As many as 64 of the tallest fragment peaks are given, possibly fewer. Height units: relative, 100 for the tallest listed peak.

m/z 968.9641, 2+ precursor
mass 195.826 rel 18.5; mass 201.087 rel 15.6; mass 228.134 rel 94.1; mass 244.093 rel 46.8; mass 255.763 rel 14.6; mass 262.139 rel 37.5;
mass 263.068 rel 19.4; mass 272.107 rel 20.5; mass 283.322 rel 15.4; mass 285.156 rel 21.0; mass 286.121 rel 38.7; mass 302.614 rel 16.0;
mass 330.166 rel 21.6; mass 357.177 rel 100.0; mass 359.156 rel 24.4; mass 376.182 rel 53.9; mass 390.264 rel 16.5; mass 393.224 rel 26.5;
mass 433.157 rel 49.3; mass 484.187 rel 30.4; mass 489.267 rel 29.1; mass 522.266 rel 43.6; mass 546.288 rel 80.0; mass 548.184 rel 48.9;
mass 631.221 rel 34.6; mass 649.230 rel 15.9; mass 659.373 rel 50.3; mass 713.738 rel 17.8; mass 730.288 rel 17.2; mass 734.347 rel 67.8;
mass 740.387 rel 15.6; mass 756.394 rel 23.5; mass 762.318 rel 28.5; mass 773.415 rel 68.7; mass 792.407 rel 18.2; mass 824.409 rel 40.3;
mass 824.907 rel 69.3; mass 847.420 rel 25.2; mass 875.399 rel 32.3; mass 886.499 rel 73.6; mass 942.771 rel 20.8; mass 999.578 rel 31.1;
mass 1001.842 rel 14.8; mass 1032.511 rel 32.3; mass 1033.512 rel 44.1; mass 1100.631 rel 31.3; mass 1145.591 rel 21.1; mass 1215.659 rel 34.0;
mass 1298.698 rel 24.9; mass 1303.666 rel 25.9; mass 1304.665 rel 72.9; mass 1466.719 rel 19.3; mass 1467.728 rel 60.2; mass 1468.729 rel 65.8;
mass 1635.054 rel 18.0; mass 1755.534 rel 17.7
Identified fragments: y5 546.288; y8 886.499; y15^2 13C 824.907; y7 773.415; y3 376.182; y6 659.373; PGMM[Oxidation] internal 433.157; PGMM[Oxidation]D internal 548.184; y15^2 824.409; MPG internal 286.121; y2 262.139; y11 1215.659; y10 1100.631; y9 999.578; y4 489.267; y12-CH4SO 1298.698; y3-NH3 359.156; y7-NH3 756.394; DTI internal 330.166; NLG internal 285.156; b3-H2O 272.107; y15-CH4SO^2 792.407; PGMM[Oxidation]DT internal 649.230
Proposed sequence: ASMPGMM[Oxidation]DTILNLGLNDK
Match confidence: 65%
Other contenders: ASMPGM[Oxidation]MDTILNLGLNDK - 30%
Too few site-determining ions to place the modification firmly.
Protein match: Pyruvate, phosphate dikinase (ppd, Q8KBV0)
Residues: 114-131
Organism: Chlorobaculum tepidum
Measured neutral mass: 1935.914 Da
Likely interfering peptide: INEIYGTLNALPDEAFR (2+, m/z 968.49): b2 228.134; b3 357.177; y3 393.224; y4 522.266; y6 734.347; y9 1032.511; y10 1145.591; y12 1303.666; y13 1466.719

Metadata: Sample: Chlorobaculum tepidum TLS. The sample: material: whole cell lysate; time: 20 hours post incubation. Proteins were cut into peptides with trypsin. The experiment used HCD for fragmentation.